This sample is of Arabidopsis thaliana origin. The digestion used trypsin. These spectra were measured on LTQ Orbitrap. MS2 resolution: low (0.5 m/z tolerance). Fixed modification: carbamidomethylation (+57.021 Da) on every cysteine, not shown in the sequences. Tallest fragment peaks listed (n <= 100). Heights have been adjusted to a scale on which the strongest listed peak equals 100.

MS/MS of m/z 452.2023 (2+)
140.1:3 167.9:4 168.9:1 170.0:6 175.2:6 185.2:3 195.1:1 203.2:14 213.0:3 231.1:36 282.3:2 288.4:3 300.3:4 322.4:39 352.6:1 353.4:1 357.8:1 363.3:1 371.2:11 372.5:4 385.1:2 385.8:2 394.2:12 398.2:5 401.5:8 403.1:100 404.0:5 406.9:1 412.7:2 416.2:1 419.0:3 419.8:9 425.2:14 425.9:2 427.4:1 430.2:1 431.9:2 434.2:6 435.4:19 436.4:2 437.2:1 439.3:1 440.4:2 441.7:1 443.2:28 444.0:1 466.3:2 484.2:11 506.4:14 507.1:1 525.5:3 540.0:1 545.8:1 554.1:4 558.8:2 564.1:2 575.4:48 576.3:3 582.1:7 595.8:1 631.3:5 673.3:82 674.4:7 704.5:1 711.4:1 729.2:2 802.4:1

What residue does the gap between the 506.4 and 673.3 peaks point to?
The gap equals 166.9 and corresponds to serine (S) with phosphorylation, which has a residue mass of 167.0.

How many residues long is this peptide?
7 residues in total.

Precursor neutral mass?
M = (m/z − 1.00728) × 2 = 902.390 Da.

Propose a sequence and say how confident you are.
TES(ph)AIFR (0.99)

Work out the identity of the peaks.
y1 175.2, a2 203.2, b2-H2O 213.0, b2 231.1, y5-H3PO4(2+) 288.4, b3-H3PO4 300.3, y2 322.4, b4-H3PO4 371.2, b3 398.2, parent-H3PO4(2+) 403.1, y3 435.4, y3 isotope 436.4, parent-H2O(2+) 443.2, b5-H3PO4 484.2, y4 506.4, y5-H3PO4 575.4, y5-H3PO4 isotope 576.3, b5 582.1, b6-H3PO4 631.3, y5 673.3, y5 isotope 674.4, y6-H3PO4 704.5